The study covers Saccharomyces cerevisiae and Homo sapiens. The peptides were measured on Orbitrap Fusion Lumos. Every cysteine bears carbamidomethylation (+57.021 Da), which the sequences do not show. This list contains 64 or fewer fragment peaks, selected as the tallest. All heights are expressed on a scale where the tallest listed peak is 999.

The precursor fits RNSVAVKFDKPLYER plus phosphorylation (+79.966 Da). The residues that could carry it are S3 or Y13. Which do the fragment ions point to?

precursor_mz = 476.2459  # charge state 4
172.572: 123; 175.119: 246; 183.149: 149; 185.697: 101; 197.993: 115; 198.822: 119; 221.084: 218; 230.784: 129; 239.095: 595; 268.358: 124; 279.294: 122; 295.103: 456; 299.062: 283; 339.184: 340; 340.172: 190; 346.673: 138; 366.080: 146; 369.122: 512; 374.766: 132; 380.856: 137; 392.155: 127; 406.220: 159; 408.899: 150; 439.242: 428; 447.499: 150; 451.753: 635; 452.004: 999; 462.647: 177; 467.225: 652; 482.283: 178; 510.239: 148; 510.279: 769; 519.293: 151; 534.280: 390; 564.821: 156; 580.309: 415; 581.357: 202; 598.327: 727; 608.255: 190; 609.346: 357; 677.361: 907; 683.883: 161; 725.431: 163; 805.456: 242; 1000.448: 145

A modification at S3 accounts for y3 at 467.225, y9++ at 598.327 and y5 at 677.361, whereas one at Y13 does not. The site is S3: RNS(ph)VAVKFDKPLYER.

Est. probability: 0.99
Identified fragments: 175.119 [y1], 339.184 [y5++], 340.172 [b3-H3PO4], 439.242 [b4-H3PO4], 451.753 [p-H3PO4++++], 452.004 [p-H3PO4++++ 13C], 467.225 [y3], 510.279 [b5-H3PO4], 519.293 [internal-KFDK], 534.280 [y8++], 580.309 [y4], 598.327 [y9++], 608.255 [b5], 609.346 [b6-H3PO4], 677.361 [y5], 805.456 [y6]